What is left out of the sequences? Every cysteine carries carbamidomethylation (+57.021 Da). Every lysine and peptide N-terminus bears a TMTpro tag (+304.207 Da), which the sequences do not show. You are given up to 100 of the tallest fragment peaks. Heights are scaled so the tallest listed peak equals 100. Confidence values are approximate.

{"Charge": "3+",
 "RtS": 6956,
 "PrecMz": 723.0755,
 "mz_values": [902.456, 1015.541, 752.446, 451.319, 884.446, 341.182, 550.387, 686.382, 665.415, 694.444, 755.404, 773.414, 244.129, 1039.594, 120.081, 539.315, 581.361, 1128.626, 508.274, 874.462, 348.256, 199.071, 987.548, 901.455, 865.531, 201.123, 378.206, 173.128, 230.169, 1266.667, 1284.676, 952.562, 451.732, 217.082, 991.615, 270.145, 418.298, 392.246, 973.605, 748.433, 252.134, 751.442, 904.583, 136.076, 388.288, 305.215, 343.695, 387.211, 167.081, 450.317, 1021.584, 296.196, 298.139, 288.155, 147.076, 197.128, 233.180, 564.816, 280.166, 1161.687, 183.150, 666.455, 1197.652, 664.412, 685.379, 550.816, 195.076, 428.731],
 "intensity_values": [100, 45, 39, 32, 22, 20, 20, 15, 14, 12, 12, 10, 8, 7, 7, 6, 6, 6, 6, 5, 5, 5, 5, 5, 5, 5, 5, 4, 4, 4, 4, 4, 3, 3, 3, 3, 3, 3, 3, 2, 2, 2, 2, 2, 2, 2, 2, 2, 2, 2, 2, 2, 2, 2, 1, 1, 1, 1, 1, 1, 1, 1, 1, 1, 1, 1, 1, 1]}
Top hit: SFFSEIISSISDVK, confident, 99%
PTMs: only the fixed ones; Molecular formula: C87[13C]14H161N17[15N]4O30; Precursor error: -1.0 ppm; Intensity explained: 75%; Bond coverage: 13 of 13; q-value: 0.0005; Observed mass: 2166.205 Da; Residues the ladder does not order: none
Fragment assignments: 902.46 is b5; 1015.54 is b6; 752.45 is y4; 451.32 is y1; 884.45 is b5-H2O; 550.39 is y2; 686.38 is b3; 665.42 is y3; 755.40 is b4-H2O; 773.41 is b4; 1039.59 is y7; 120.08 is Imm-F; 539.32 is b2; 1128.63 is b7; 874.46 is a5; 199.07 is internal SE-H2O; 987.55 is a6; 865.53 is y5; 201.12 is internal IS; 173.13 is internal IS-CO; 1284.68 is b9-H2O; 952.56 is y6; 217.08 is internal SE; 270.15 is internal ISS-H2O; 392.25 is b1; 305.22 is cleaved tag; 1021.58 is y7-H2O; 288.16 is internal ISS; 1197.65 is b8-H2O

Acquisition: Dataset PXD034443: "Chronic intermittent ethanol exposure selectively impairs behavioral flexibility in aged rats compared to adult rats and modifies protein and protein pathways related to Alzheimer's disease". The sample originates from Rattus norvegicus. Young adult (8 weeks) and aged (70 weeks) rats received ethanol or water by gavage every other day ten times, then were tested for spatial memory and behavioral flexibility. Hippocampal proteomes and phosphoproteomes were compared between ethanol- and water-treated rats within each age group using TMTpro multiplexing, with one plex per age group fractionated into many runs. The sample: material: hippocampus; time: aged (70 weeks old at start); extract: phosphopeptide enrichment; tmt mix: ethanol gavage and water gavage rats; fraction: 11. The proteins had been digested by trypsin. Mass spectrometer used: Q Exactive HF.